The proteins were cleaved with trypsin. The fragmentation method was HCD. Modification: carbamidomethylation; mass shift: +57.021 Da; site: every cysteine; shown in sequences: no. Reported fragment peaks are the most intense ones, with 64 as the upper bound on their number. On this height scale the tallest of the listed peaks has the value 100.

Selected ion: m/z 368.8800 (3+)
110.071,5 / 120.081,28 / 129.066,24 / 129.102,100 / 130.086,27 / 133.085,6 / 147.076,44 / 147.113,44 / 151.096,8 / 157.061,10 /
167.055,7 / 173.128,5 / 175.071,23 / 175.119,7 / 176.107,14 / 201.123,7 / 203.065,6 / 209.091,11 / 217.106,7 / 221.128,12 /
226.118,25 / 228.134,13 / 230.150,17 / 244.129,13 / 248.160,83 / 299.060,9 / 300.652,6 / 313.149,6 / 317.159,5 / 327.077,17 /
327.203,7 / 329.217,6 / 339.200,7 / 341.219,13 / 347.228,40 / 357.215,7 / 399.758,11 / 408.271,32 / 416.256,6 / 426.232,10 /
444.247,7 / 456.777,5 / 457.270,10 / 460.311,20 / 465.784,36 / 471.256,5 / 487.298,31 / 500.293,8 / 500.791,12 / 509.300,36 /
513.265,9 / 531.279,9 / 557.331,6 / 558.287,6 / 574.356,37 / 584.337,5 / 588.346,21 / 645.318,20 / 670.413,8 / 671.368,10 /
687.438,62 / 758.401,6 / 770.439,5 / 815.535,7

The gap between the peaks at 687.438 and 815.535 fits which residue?
Peak-to-peak difference 128.097; matches lysine (K), residue mass 128.095.

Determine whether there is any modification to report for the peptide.
No reportable modification.

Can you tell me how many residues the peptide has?
Its length is 10 residues.

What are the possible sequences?
SSDKLNLVTK
Certainty: 0.99

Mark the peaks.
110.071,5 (unknown) / 120.081,28 (unknown) / 129.066,24 (unknown) / 129.102,100 (y1-18) / 130.086,27 (y1-17) / 133.085,6 (unknown) / 147.076,44 (a2) / 147.113,44 (y1) / 151.096,8 (unknown) / 157.061,10 (b2-18) /
167.055,7 (unknown) / 173.128,5 (int. VT-28) / 175.071,23 (b2) / 175.119,7 (unknown) / 176.107,14 (unknown) / 201.123,7 (int. VT) / 203.065,6 (int. SD) / 209.091,11 (unknown) / 217.106,7 (unknown) / 221.128,12 (unknown) /
226.118,25 (unknown) / 228.134,13 (int. LN) / 230.150,17 (y2-18) / 244.129,13 (int. DK) / 248.160,83 (y2) / 299.060,9 (unknown) / 300.652,6 (unknown) / 313.149,6 (unknown) / 317.159,5 (unknown) / 327.077,17 (unknown) /
327.203,7 (int. NLV) / 329.217,6 (y3-18) / 339.200,7 (unknown) / 341.219,13 (int. LNL) / 347.228,40 (y3) / 357.215,7 (int. DKL) / 399.758,11 (y7-17^2) / 408.271,32 (y7^2) / 416.256,6 (unknown) / 426.232,10 (unknown) /
444.247,7 (int. SDKL) / 456.777,5 (y8-18^2) / 457.270,10 (y8-17^2) / 460.311,20 (y4) / 465.784,36 (y8^2) / 471.256,5 (int. DKLN) / 487.298,31 (unknown) / 500.293,8 (y9-18^2) / 500.791,12 (y9-17^2) / 509.300,36 (y9^2) /
513.265,9 (b5-18) / 531.279,9 (b5) / 557.331,6 (y5-17) / 558.287,6 (unknown) / 574.356,37 (y5) / 584.337,5 (unknown) / 588.346,21 (unknown) / 645.318,20 (b6) / 670.413,8 (y6-17) / 671.368,10 (unknown) /
687.438,62 (y6) / 758.401,6 (b7) / 770.439,5 (unknown) / 815.535,7 (y7)

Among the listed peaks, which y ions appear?
y1, y2, y3, y4, y5, y6, y7, y8 and y9.

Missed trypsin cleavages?
1 missed: after K4.

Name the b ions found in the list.
b2, b5, b6 and b7.